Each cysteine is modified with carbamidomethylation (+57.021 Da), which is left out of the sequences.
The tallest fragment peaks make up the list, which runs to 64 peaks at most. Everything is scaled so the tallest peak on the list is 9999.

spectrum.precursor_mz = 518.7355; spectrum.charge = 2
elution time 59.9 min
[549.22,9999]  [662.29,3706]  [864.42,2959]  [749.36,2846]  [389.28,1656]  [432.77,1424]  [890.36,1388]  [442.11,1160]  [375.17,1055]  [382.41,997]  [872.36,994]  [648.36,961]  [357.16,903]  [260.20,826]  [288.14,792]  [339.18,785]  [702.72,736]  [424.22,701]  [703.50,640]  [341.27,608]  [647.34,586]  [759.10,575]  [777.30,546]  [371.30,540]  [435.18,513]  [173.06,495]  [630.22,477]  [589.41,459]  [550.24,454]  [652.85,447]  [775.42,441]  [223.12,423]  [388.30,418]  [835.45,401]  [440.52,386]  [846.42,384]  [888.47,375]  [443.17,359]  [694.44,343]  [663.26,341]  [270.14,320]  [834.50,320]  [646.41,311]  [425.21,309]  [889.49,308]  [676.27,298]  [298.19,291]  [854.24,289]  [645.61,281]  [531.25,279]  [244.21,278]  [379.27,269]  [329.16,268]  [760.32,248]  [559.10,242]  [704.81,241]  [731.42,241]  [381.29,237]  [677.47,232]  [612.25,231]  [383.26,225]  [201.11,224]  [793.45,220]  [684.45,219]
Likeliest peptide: GDDSICELK - 99%
Mods: only the fixed ones; Formula: C41H69N11O18S; Precursor error: +2.1 ppm; Share of listed intensity explained: 67%; Bond coverage: 7 of 8; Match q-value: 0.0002; From protein: DUF4382 domain-containing protein (B9G79_04690, A0A1Z3N622); Position in protein: 131-139; Protein's organism: Bdellovibrio bacteriovorus; Neutral mass: 1035.456 Da; Residues the ladder does not order: G1-D2
Peaks accounted for:
- 549.22: y4
- 662.29: y5
- 864.42: y7
- 749.36: y6
- 389.28: y3
- 432.77: y7++
- 890.36: b8
- 375.17: b4
- 872.36: b8-H2O
- 648.36: b6
- 357.16: b4-H2O
- 260.20: y2
- 288.14: b3
- 777.30: b7
- 371.30: y3-H2O
- 173.06: b2
- 630.22: b6-H2O
- 550.24: y4 M+1
- 846.42: y7-H2O
- 663.26: y5 M+1
- 270.14: b3-H2O
- 531.25: y4-H2O
- 731.42: y6-H2O

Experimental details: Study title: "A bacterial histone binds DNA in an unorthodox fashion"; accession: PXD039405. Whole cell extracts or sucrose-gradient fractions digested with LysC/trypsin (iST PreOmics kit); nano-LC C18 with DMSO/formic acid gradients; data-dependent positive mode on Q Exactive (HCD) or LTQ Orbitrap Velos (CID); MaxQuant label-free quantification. Recorded for this sample: organism: Bdellovibrio bacteriovorus; material: cells; extract: sucrose gradient top fraction (soluble cytosolic proteins); method: LTQ Orbitrap Velos, CID, 120 min stepped gradient. Protease used: trypsin. Tandem mass spectra were obtained by CID. MS2 resolution: low (0.5 m/z tolerance).